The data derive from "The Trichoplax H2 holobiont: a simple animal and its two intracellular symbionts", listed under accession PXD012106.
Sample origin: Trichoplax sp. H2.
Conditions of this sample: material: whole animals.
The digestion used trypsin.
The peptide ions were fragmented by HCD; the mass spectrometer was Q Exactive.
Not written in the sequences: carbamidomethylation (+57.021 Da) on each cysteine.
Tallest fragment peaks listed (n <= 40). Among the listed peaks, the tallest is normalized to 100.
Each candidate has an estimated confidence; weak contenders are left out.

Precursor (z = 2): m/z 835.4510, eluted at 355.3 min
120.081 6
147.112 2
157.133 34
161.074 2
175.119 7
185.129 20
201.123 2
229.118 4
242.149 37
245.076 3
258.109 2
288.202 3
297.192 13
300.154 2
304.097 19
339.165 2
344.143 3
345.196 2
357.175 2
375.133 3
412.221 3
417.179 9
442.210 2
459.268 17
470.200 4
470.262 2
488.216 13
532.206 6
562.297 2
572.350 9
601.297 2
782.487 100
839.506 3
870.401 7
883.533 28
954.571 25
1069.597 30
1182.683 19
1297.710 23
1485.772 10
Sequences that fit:
- AIGMDLDATPILGNIR (99%)
Modified residues: none | Precursor mass error: +0.3 ppm | Backbone bonds with an ion: 12 of 15 | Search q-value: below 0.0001 | Measured neutral mass: 1668.887 Da | Order not fixed by the main ion series: A1-I2, P10-I11, G13-N14
Annotation: 175.12 y1, 288.20 y2, 459.27 y4, 572.35 y5, 782.49 y7, 883.53 y8, 954.57 y9, 1069.60 y10, 1182.68 y11, 1297.71 y12, 1485.77 y14, 185.13 b2, 242.15 b3, 488.22 b5, 601.30 b6, 870.40 b9-H2O, 157.13 a2, 201.12 internal DL-CO, 229.12 internal DL, 300.15 internal LDA, 304.10 internal GMD, 344.14 internal DLD, 417.18 internal IGMD